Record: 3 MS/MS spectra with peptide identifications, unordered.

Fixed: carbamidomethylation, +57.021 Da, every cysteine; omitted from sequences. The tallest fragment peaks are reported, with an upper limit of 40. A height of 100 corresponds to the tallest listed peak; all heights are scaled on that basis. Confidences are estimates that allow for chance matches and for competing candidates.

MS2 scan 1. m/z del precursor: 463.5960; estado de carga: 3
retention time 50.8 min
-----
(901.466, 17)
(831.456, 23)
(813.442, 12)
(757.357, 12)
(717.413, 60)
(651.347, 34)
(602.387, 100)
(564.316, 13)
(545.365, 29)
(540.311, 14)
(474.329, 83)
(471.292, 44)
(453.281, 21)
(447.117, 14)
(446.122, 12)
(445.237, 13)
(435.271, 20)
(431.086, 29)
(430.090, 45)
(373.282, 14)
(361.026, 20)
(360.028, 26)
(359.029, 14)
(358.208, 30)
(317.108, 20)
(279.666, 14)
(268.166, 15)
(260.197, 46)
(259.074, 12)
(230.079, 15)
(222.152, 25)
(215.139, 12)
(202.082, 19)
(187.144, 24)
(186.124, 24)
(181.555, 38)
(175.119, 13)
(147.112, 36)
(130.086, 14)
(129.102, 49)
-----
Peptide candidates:
1. GKATISNDGATILK - 99%
Elemental formula: C59H105N17O21
Calculated mass: 1387.7671 Da
Error: -0.7 ppm
Bonds covered: 11 of 13
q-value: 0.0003
Observed mass: 1387.766 Da
Order not shown by the fragments: G1-K2, A3-T4
Annotated peaks: 129.10 is y1-H2O; 130.09 is y1-NH3; 147.11 is y1; 186.12 is b2; 187.14 is y3²⁺; 202.08 is int. SN; 215.14 is int. TI; 230.08 is int. ND; 260.20 is y2; 279.67 is b6²⁺; 317.11 is int. SND; 358.21 is b4; 373.28 is y3; 453.28 is b5-H2O; 471.29 is b5; 474.33 is y4; 540.31 is b6-H2O; 545.37 is y5; 602.39 is y6; 717.41 is y7; 813.44 is y8-H2O; 831.46 is y8; 901.47 is y9-NH3

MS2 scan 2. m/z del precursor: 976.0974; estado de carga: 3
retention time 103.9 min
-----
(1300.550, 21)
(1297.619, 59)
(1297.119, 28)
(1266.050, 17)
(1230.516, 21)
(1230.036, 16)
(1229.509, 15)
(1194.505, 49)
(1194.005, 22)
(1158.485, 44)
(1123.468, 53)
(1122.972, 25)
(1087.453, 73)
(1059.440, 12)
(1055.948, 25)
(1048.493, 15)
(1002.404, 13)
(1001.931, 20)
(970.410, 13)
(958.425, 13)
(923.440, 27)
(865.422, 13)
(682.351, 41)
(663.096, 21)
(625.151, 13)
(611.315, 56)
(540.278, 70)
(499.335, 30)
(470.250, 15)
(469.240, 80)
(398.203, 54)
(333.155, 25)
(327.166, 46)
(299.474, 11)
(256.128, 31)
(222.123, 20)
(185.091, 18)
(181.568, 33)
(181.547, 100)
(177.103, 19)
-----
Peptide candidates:
1. [+42.0106]-AAAAAAAAAAGDSDSWDADTFSM[+15.9949]EDPVRK - 90%
Elemental formula: C122H184N34O48S
Calculated mass: 2925.2723 Da
Error: -0.7 ppm
Bonds covered: 10 of 28
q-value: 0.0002
Observed mass: 2925.270 Da
Order not shown by the fragments: A1-A2, G11-D25, P26-K29
Annotated peaks: 185.09 is b2; 256.13 is b3; 327.17 is b4; 398.20 is b5; 469.24 is b6; 499.34 is y4; 540.28 is b7; 611.32 is b8; 682.35 is b9; 1087.45 is y19²⁺; 1122.97 is y20²⁺; 1123.47 is y20²⁺ 13C; 1158.49 is y21²⁺; 1194.01 is y22²⁺; 1194.51 is y22²⁺ 13C; 1300.55 is y25²⁺

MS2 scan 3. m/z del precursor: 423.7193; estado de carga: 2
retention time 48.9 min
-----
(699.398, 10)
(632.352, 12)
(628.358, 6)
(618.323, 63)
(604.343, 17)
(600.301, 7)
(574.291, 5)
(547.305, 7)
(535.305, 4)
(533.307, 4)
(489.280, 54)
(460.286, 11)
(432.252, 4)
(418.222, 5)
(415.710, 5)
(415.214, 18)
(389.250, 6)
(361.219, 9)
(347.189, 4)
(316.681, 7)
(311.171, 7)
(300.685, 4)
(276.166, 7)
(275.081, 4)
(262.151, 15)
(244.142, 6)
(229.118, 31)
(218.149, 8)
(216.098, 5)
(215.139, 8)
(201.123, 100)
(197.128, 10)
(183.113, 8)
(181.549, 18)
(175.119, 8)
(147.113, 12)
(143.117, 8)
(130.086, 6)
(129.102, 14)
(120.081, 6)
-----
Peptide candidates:
1. DLEGAVSR - 95%
Elemental formula: C34H59N11O14
Calculated mass: 845.4243 Da
Error: -0.3 ppm
Bonds covered: 6 of 7
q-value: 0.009
Observed mass: 845.424 Da
Order not shown by the fragments: D1-L2
Annotated peaks: 175.12 is y1; 201.12 is a2; 229.12 is b2; 244.14 is y2-H2O; 262.15 is y2; 361.22 is y3; 432.25 is y4; 489.28 is y5; 618.32 is y6

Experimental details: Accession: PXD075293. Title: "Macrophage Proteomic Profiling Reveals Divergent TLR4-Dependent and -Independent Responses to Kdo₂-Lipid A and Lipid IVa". The sample originates from Mus musculus. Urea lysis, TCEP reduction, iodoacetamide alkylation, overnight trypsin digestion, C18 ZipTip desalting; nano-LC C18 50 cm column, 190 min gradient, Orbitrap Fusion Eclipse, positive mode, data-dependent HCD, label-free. Sample details: strain: immortalized bone-marrow-derived macrophages (iBMDM); material: cells; genotype: AOAH knockout; treatment: Pam3CSK4 priming then transfected Kdo2-lipid A (double stimulation); time: 6 h priming then 24 h transfection. The digest was prepared with trypsin. Fragmentation | HCD.